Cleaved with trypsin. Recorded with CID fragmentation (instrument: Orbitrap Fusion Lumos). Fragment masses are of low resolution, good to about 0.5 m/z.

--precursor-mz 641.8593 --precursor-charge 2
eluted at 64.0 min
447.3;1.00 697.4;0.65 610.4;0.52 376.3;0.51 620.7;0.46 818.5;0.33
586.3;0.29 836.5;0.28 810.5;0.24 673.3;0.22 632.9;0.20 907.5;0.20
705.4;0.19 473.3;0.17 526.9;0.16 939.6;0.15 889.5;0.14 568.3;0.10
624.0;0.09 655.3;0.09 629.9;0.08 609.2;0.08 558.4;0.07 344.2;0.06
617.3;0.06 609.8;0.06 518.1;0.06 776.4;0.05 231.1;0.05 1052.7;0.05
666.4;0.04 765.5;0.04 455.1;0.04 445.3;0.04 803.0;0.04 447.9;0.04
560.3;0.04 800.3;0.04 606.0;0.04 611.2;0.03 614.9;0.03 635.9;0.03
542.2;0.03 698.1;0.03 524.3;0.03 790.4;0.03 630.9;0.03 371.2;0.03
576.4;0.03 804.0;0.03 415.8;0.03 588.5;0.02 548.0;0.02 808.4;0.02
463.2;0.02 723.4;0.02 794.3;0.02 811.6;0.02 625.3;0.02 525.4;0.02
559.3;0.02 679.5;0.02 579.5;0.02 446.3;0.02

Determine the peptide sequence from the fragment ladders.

The precursor at m/z 641.8593, charge 2+, has a neutral mass of 1281.704 Da.

y series, reading in from the C-terminus, initial value water plus a proton (19.018):
y1 376.3: +357.3 = K(+229.16)
y2 447.3: +71.0 = A
y3 610.4: +163.1 = Y
y4 697.4: +87.0 = S
y5 810.5: +113.1 = L/I
y6 939.6: +129.1 = E
y7 1052.7: +113.1 = L/I
Step from the last y ion to MH+: 230.0 = possibly D + D, or E + T, or M + V (order not shown)

b series, read from the N-terminus, starting from a proton (1.007):
b2 231.1: +230.1 = possibly D + D, or E + T, or M + V (order not shown)
b3 344.2: +113.1 = L/I
b4 473.3: +129.1 = E
b5 586.3: +113.0 = L/I
b6 673.3: +87.0 = S
b7 836.5: +163.2 = Y
b8 907.5: +71.0 = A
The whole peptide (MH+ - H2O) lies 357.2 above the last b ion, matching K(+229.16)

Result: (230.1 Da)LELSYAK[TMT6plex], incomplete where a mass is shown. L = Leu or Ile.

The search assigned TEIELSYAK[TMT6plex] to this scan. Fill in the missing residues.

230.1 Da is TE, whose residues add up to 230.090.
Total: 1281.702 Da calculated, 1281.704 Da from the precursor.

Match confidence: confident, 99%
Explained peaks: 231.1 = b2; 344.2 = b3; 376.3 = y1; 445.3 = a4; 447.3 = y2; 473.3 = b4; 526.9 = y7 2+; 558.4 = a5; 568.3 = b5-H2O; 586.3 = b5; 610.4 = y3; 632.9 = precursor-H2O 2+; 655.3 = b6-H2O; 673.3 = b6; 679.5 = y4-H2O; 697.4 = y4; 808.4 = a7; 810.5 = y5; 811.6 = y5 M+1; 818.5 = b7-H2O; 836.5 = b7; 889.5 = b8-H2O; 907.5 = b8; 939.6 = y6; 1052.7 = y7